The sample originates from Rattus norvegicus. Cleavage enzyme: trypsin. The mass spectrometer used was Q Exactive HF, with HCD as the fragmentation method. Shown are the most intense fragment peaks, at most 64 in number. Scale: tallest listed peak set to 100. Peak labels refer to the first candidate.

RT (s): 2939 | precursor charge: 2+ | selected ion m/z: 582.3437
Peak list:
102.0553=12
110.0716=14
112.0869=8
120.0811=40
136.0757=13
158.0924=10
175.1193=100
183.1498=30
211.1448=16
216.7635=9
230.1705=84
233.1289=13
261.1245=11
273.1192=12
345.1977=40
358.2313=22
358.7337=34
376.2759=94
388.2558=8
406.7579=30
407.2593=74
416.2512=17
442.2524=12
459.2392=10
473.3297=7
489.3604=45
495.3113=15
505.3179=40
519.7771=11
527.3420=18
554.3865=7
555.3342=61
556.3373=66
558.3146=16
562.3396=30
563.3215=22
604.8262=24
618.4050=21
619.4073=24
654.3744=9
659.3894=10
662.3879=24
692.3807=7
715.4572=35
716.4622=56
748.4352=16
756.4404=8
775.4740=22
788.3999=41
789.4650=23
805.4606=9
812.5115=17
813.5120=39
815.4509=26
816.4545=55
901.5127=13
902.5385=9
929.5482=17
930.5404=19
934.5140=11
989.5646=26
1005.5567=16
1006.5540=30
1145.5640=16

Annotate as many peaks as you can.
  175.12 y1 +R
  748.44 y6
  416.25 b1 +(tmt)-W
  563.32 b2 +F
  662.39 b3 +V
  775.47 b4 +L
  989.56 b6 +VD
  158.09 y1-NH3
  273.12 y2-NH3
  388.26 a1
  112.09 imm(R-NH3)
  120.08 imm(F)
  230.17 intact tag

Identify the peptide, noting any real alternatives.
(tmt)-WFVLVDR - confident

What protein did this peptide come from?
Pleckstrin homology domain containing A6 (Plekha6, A0A8I6AI30), residues 81 to 87.

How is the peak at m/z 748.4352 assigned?
That's y6 at m/z 748.4352, in other words the last 6 residues (FVLVDR), charge 1+.

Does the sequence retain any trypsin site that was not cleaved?
Missed cleavages: none.

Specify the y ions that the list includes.
y1 and y6.